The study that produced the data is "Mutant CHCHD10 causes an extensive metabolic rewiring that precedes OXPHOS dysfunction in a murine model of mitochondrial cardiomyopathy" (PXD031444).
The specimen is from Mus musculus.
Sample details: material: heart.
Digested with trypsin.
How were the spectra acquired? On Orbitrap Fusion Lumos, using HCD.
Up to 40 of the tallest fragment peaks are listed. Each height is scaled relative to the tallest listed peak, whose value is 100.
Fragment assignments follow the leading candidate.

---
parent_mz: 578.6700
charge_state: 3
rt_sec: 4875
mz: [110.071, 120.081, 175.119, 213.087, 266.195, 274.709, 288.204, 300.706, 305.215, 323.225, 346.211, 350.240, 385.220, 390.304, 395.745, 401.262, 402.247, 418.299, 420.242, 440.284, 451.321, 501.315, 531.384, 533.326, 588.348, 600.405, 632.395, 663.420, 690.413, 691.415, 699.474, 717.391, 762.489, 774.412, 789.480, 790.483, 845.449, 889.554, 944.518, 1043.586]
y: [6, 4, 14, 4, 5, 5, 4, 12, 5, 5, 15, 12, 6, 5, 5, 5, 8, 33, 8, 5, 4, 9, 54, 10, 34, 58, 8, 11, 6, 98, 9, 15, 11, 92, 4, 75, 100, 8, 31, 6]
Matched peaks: 175.119 is y(1)+, 288.204 is y(2)+, 402.247 is y(3)+, 501.315 is y(4)+, 588.348 is y(5)+, 717.391 is y(6)+, 774.412 is y(7)+, 845.449 is y(8)+, 944.518 is y(9)+, 1043.586 is y(10)+, 418.299 is b(1)+, 531.384 is b(2)+, 691.415 is b(3)+, 790.483 is b(4)+, 889.554 is b(5)+, 385.220 is y(3)-NH3+, 390.304 is a(1)+, 663.420 is a(3)+, 762.489 is a(4)+, 305.215 is intact tag
Assignment: (tmtpro)-LLC(cam)VVAGESVNIR
Confidence: 99%
Modified residues: a TMTpro tag on the N-terminus and carbamidomethylation on C3
Elemental formula: C69[13C]7H133N19[15N]2O22S
Theoretical neutral mass: 1732.9830 Da
Mass error: +3.0 ppm
Cleavages seen: 12 of 12
From protein: Papilin (Papln, Q9EPX2)
Species: Mus musculus
Precursor neutral mass: 1732.988 Da
Residues the ladder does not order: none